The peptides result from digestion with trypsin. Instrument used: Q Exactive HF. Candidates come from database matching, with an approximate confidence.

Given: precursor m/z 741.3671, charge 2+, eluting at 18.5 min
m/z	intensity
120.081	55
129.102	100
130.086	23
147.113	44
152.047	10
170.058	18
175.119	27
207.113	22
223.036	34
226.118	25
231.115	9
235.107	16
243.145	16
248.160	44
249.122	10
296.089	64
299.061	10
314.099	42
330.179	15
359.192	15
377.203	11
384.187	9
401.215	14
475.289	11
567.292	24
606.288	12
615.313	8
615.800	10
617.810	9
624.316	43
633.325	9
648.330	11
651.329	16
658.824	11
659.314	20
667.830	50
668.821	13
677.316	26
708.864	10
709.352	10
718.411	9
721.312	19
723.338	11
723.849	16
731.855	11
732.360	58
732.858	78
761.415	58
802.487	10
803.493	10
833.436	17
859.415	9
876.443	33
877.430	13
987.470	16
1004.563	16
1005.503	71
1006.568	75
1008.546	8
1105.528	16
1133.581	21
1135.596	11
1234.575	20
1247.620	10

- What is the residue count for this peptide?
  It contains 12 residues.

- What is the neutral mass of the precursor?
  1480.720 Da, the result of (m/z minus 1.00728) times 2.

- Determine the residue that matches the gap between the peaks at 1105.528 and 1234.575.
  The observed gap, 129.047, agrees with the residue mass of glutamate (E), 129.043.

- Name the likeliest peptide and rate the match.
  1. FSNKEDLRDETK (prob. 99%)

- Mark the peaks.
  147.113: y1, 248.160: y2, 377.203: y3, 648.330: y5, 761.415: y6, 876.443: y7, 1133.581: y9, 567.292: y9++, 1247.620: y10, 624.316: y10++, 667.830: y11++, 235.107: b2, 606.288: b5, 721.312: b6, 1105.528: b9, 1234.575: b10, 129.102: y1-H2O, 130.086: y1-NH3, 359.192: y3-H2O, 859.415: y7-NH3, 987.470: y8-H2O, 615.313: y10-H2O++, 615.800: y10-NH3++, 658.824: y11-H2O++, 207.113: a2, 732.360: precursor-H2O++, 732.858: precursor-NH3++, 243.145: int NK, 330.179: int SNK, 120.081: imm. F

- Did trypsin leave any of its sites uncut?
  2: after K4 and R8.

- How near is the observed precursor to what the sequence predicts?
  From the calculated m/z, 741.3652, an error of +2.6 ppm follows.

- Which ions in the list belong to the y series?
  y1, y2, y3, y5, y6, y7, y9, y10 and y11.